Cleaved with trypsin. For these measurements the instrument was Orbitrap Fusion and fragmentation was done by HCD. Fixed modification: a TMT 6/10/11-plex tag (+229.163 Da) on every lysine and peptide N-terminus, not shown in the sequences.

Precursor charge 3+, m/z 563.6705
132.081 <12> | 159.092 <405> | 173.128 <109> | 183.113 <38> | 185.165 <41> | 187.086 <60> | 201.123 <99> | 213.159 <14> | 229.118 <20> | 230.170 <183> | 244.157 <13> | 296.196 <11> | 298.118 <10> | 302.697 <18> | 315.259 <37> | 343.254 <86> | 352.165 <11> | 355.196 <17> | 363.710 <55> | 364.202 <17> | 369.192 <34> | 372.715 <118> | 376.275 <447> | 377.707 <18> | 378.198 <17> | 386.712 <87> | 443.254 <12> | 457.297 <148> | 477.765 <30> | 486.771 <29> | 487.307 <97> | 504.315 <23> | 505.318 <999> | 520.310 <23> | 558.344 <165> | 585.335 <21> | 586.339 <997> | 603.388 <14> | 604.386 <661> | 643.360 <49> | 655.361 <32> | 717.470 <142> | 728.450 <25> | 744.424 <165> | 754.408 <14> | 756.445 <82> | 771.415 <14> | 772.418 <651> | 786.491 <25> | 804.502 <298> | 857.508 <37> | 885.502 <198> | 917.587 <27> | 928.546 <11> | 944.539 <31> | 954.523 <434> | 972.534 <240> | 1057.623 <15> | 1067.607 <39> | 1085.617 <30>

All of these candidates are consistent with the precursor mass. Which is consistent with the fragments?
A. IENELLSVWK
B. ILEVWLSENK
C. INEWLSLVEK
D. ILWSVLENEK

C
Totals of matched b and y ions: 3 for A, 2 for B, 14 for C and 3 for D.

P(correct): 99%
Interpreted peaks:
imm W: 159.092
int. LS-CO: 173.128
int. LS-H2O: 183.113
int. LV-CO: 185.165
int. LS: 201.123
int. LV: 213.159
int. VE: 229.118
intact tag: 230.170
y2-H2O²⁺: 244.157
y3²⁺: 302.697
a1: 315.259
b1: 343.254
y1: 376.275
b2: 457.297
y2-H2O: 487.307
y2: 505.318
a3: 558.344
b3: 586.339
y3: 604.386
y4: 717.470
a4: 744.424
b4-H2O: 754.408
b4: 772.418
y5-H2O: 786.491
y5: 804.502
a5: 857.508
b5: 885.502
y6: 917.587
a6: 944.539
b6-H2O: 954.523
b6: 972.534
a7: 1057.623
b7-H2O: 1067.607
b7: 1085.617